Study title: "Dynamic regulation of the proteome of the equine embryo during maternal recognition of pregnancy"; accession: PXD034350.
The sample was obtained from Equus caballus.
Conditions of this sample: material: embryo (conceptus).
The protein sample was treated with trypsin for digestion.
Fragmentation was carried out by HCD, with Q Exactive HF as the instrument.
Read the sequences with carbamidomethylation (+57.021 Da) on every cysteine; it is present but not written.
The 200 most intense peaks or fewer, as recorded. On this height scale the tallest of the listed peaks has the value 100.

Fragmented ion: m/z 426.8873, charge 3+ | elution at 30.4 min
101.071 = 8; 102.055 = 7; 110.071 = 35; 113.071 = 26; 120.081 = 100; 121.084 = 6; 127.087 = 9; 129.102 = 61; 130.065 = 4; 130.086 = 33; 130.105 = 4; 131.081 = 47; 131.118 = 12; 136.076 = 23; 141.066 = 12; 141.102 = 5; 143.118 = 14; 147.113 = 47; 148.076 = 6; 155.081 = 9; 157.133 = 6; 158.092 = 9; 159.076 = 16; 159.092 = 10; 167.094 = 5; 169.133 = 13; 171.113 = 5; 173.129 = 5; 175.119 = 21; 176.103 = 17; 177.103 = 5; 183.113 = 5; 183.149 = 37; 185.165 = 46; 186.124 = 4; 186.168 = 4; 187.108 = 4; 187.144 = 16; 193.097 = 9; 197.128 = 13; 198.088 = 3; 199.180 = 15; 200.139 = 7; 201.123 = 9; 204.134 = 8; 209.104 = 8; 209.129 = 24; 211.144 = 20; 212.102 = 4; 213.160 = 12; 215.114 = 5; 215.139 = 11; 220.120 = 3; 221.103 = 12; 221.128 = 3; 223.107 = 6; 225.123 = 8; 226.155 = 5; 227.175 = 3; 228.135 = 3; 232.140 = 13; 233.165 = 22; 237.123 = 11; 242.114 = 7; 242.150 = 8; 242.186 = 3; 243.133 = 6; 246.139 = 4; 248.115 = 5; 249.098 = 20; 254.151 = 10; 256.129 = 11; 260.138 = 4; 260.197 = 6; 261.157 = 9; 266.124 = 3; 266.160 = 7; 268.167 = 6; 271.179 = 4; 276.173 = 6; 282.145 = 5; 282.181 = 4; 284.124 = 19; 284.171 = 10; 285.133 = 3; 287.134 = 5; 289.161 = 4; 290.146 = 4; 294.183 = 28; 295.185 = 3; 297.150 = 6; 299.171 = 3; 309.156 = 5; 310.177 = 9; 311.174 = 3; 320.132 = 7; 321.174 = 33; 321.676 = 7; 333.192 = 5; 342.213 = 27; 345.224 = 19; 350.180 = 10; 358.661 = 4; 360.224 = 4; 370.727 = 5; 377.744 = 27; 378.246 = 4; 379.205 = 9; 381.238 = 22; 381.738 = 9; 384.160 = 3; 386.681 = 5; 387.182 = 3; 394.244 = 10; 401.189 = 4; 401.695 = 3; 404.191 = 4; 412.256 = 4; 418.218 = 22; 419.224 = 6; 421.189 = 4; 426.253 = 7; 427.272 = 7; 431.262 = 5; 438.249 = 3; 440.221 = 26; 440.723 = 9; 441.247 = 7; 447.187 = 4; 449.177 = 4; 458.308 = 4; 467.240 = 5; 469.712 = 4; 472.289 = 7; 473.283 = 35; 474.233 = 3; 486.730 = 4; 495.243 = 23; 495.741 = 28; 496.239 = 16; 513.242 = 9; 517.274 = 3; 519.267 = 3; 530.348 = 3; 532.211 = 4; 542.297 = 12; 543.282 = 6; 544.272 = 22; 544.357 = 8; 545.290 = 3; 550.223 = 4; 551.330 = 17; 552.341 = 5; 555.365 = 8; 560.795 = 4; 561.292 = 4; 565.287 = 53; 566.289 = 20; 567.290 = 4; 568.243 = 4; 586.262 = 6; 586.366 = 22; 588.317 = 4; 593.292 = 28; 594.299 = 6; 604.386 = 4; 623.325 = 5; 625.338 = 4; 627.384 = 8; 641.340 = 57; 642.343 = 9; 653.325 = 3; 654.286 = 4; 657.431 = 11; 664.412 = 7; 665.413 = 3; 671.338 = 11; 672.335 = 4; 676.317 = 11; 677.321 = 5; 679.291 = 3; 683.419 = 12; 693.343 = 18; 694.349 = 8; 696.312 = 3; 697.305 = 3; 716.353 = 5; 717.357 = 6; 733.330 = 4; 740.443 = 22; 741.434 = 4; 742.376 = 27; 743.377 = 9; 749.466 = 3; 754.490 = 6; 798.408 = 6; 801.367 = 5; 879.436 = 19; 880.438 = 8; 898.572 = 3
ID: GTLQHAETFFK (99%)
Modifications: none | Precursor mass error: -0.3 ppm | Observed mass: 1277.640 Da
Annotation:
immonium Q: 101.071
immonium E: 102.055
immonium H: 110.071
immonium F: 120.081
immonium F iso1: 121.084
y1-H2O: 129.102
y1-NH3: 130.086
y1-H2O iso1: 130.105
a2: 131.081
b2-H2O: 141.066
y1: 147.113
b2: 159.076
y3^2: 221.128
b3-H2O: 254.151
b5-H2O^2: 260.138
y2-H2O: 276.173
y2: 294.183
y2 iso1: 295.185
y7^2: 440.221
y7^2 iso1: 440.723
y3: 441.247
y8-H2O^2: 495.243
y8-NH3^2: 495.741
y8-NH3^2 iso1: 496.239
b5-H2O: 519.267
y4: 542.297
y9^2: 560.795
y9^2 iso1: 561.292
y5-H2O: 653.325
y5: 671.338
y6: 742.376
y6 iso1: 743.377
y7: 879.436
y7 iso1: 880.438
Probably mixed in: LGPLQVAR, 2+, precursor 427.27. Ions: b2 171.113, y1 175.119, b3 268.167, y3 345.224, y4 473.283, y5 586.366, y6 683.419, y7 740.443